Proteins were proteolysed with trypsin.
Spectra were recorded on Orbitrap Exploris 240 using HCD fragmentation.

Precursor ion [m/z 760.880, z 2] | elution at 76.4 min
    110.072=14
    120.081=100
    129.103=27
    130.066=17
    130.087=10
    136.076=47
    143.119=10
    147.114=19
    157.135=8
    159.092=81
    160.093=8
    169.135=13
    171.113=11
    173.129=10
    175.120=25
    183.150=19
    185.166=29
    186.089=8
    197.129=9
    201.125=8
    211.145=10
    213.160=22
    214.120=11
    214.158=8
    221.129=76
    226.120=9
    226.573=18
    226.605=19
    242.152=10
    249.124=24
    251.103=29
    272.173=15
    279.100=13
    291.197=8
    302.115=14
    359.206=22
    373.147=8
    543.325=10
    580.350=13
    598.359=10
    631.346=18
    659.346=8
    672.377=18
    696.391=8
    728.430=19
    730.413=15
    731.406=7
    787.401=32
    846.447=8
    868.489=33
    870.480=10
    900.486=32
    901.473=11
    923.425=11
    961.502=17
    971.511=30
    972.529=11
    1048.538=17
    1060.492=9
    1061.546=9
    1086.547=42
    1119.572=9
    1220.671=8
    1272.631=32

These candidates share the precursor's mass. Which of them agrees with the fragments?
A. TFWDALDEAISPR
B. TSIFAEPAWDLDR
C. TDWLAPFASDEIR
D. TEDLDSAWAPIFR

A. Looking at matched b and y ions, we get 11 for A, 1 for B, 1 for C and 1 for D.

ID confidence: firm
Peak assignments: 120.08 imm(F); 159.09 imm(W); 173.13 internal IS-CO; 175.12 y1; 201.13 internal IS; 221.13 a2; 249.12 b2; 272.17 y2; 302.12 internal WD; 359.21 y3; 543.33 y5; 672.38 y6; 787.40 y7; 900.49 y8; 971.51 y9; 1086.55 y10; 1272.63 y11